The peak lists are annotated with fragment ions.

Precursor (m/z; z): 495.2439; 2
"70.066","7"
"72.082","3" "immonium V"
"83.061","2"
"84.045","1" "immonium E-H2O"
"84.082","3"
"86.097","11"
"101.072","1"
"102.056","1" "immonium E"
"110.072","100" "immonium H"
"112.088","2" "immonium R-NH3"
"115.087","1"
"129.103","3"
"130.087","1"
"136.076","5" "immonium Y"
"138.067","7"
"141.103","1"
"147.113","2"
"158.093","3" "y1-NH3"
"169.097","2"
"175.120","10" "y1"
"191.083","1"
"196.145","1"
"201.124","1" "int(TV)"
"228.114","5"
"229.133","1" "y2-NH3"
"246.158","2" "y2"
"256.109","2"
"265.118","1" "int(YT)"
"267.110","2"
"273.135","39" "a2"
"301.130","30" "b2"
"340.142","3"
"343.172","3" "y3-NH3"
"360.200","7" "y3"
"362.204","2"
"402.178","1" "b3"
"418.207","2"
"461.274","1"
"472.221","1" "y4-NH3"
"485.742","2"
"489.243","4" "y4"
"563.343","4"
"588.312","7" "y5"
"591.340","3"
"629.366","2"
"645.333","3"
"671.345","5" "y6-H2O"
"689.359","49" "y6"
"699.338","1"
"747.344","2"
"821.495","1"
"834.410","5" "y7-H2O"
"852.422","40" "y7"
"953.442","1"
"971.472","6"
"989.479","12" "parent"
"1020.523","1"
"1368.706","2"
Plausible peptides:
  HYTVENAR - very high
Modified residues: none
Molecular formula: C42H64N14O14
Mass error: +0.6 ppm
Intensity explained: 79%
Bond coverage: 7 of 7
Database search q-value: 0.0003
Order not shown by the fragments: none

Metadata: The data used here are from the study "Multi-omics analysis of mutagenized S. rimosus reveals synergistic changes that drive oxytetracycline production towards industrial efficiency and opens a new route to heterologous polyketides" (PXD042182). Sample organism: Streptomyces rimosus subsp. rimosus. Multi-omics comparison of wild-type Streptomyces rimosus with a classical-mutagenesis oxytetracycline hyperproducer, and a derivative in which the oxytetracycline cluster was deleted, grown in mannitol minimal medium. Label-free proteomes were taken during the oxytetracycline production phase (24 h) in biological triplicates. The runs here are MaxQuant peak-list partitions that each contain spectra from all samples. Conditions of this sample: material: cells. The proteins were cleaved with trypsin. For these measurements the instrument was Q Exactive HF. Note that fragments of known charge are reported as if singly charged.